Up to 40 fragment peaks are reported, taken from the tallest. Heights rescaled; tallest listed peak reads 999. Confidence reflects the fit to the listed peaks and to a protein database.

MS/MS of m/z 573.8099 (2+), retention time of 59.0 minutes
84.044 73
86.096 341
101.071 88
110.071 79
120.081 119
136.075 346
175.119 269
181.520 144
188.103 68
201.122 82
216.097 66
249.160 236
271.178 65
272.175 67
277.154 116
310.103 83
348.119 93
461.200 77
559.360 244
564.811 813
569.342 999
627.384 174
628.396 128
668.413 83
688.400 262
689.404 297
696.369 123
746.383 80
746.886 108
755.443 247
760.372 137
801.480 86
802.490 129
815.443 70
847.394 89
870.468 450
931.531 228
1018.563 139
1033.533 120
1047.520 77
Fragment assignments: 175.119 = y1 +R; 569.342 = y5; 668.413 = y6 +V; 755.443 = y7 +S; 870.468 = y8 +D; 1033.533 = y9 +Y; 277.154 = b2 +LY; 271.178 = y2-NH3; 461.200 = b4-H2O; 249.160 = a2; 564.811 = precursor-H2O^2; 86.096 = Imm-L/I; 136.075 = Imm-Y
Proposed sequence: LYDSVPSPLR (99%)
Modifications: none; Theoretical neutral mass: 1145.6081 Da; Error: -2.5 ppm; Share of listed intensity explained: 56%; Bonds covered: 6 of 9; Protein match: AP2 domain transcription factor AP2IX-7 (AP2IX7, S8GHU6); Location: 998-1007; Species: Toxoplasma gondii; Observed mass: 1145.605 Da

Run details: The sample was prepared from Toxoplasma gondii ME49. Sample details: strain: ME49; extract: in-gel tryptic digest. Proteins were cut into peptides with trypsin. Acquisition instrument: Orbitrap Eclipse.